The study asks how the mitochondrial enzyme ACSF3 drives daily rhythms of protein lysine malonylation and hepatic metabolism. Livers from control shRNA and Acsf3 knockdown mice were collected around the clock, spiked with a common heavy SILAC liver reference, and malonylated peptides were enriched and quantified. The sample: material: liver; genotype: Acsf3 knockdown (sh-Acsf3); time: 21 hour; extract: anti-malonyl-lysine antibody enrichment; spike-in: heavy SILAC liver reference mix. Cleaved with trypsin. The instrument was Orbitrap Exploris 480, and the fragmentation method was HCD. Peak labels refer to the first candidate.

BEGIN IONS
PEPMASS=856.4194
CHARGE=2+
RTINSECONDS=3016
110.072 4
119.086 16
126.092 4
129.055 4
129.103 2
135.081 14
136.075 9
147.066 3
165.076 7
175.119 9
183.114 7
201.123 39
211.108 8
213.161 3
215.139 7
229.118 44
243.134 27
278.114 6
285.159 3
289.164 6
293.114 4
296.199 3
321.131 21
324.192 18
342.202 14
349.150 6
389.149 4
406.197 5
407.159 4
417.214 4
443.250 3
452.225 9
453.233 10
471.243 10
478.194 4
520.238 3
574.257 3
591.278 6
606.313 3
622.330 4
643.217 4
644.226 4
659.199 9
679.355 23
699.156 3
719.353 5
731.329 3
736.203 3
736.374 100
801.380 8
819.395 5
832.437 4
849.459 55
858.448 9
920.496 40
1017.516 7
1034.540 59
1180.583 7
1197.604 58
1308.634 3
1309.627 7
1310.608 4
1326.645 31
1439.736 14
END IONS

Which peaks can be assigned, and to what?
175.119: y1 | 289.164: y2 | 452.225: y3 | 229.118: b2 | 342.202: b3 | 471.243: b4 | 819.395: b7 | 211.108: b2-H2O | 324.192: b3-H2O | 453.233: b4-H2O | 731.329: b6-NH3 | 801.380: b7-H2O | 201.123: a2 | 443.250: a4 | 349.150: internal-YNA | 389.149: internal-EYN-H2O | 406.197: internal-LEY | 407.159: internal-EYN | 478.194: internal-EYNA | 520.238: internal-LEYN | 136.075: imm(Y)

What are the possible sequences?
EVLEYNALGGK(mal)YNR (prob. 0.99)

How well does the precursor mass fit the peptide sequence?
With a calculated m/z of 856.4179, the error comes to +1.7 ppm.